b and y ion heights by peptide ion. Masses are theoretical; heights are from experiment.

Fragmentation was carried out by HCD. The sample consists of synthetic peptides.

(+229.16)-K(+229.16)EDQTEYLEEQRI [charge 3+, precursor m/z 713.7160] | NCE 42
132.102 1 y1
288.203 3 y2
294.218 3 b1(2+)
358.739 8 b2(2+)
416.262 100 y3
480.282 15 b4(2+)
530.806 12 b5(2+)
545.304 9 y4
587.428 2 b1
595.327 46 b6(2+)
674.347 17 y5
676.859 23 b7(2+)
733.401 5 b8(2+)
787.431 6 y6
797.922 4 b9(2+)
831.498 5 b3
862.443 1 b10(2+)
950.494 6 y7
959.556 1 b4
1079.537 3 y8
1180.584 3 y9
1189.646 3 b6
1308.643 5 y10
1352.710 1 b7

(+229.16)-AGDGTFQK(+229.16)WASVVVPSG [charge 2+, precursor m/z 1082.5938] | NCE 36
163.071 1 y2
260.124 24 y3
301.207 6 b1
358.229 2 b2
359.193 4 y4
473.256 32 b3
530.277 2 b4
631.325 4 b5
632.359 20 b8(2+)
725.398 26 b9(2+)
760.917 38 b10(2+)
778.393 3 b6
804.433 100 b11(2+)
853.967 86 b12(2+)
903.501 78 b13(2+)
906.452 5 b7
953.035 19 b14(2+)
1263.710 3 b8
1449.789 2 b9
1520.826 2 b10
1607.858 1 b11
1706.927 1 b12
1805.995 1 b13

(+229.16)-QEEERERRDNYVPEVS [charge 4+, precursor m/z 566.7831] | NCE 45
106.050 100 y1
205.118 39 y2
358.229 28 b1
448.239 24 b8(3+)
451.232 24 b5(2+)
486.581 21 b9(3+)
487.271 57 b2
515.754 13 b6(2+)
524.596 67 b10(3+)
550.273 21 y13(3+)
578.950 67 b11(3+)
593.287 8 y14(3+)
593.804 19 b7(2+)
611.973 33 b12(3+)
616.314 79 b3
644.324 20 b13(3+)
671.855 9 b8(2+)
682.334 20 y11(2+)
687.338 19 b14(3+)
745.357 33 b4
807.388 17 y7
824.906 16 y13(2+)
867.922 13 b11(2+)

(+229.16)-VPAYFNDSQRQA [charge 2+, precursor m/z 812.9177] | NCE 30
218.114 1 y2
329.239 100 b1
374.215 2 y3
426.291 1 b2
497.328 4 b3
502.273 1 y4
589.305 28 y5
648.802 8 y11(2+)
660.392 5 b4
704.365 9 b10(2+)
768.394 3 b11(2+)
807.460 3 b5
818.375 4 y7
921.503 1 b6
965.444 4 y8
1036.530 9 b7
1123.562 1 b8
1128.507 4 y9
1199.544 3 y10
1251.621 1 b9
1296.597 68 y11

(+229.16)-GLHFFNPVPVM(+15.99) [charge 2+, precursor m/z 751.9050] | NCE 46
166.053 49 y1
265.122 25 y2
287.192 20 b1
362.174 11 y3
400.276 61 b2
416.239 3 b5(2+)
461.243 1 y4
473.261 5 b6(2+)
537.335 100 b3
684.403 23 b4
831.471 7 b5
945.514 15 b6
1042.567 3 b7

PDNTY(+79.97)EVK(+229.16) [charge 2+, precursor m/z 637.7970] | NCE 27
213.087 32 b2
327.130 46 b3
376.276 100 y1
428.178 22 b4
474.736 8 y5(2+)
475.344 53 y2
531.757 38 y6(2+)
589.271 12 y7(2+)
604.387 62 y3
671.207 20 b5
800.250 16 b6
847.416 54 y4
899.318 16 b7
948.464 45 y5
1062.507 21 y6
1177.534 10 y7

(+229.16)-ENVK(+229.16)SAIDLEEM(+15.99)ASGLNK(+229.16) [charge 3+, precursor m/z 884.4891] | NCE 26
376.276 13 y1
490.319 33 y2
544.329 13 b6(2+)
600.871 20 b7(2+)
603.403 7 y3
658.385 100 b8(2+)
660.424 33 y4
714.927 20 b9(2+)
747.456 40 y5
779.448 40 b10(2+)
818.493 20 y6
843.969 53 b11(2+)
917.487 33 b12(2+)
953.006 27 b13(2+)
965.529 7 y7
996.522 20 b14(2+)
1025.032 7 b15(2+)
1081.574 13 b16(2+)
1094.571 7 y8
1138.596 7 b17(2+)
1336.698 7 y10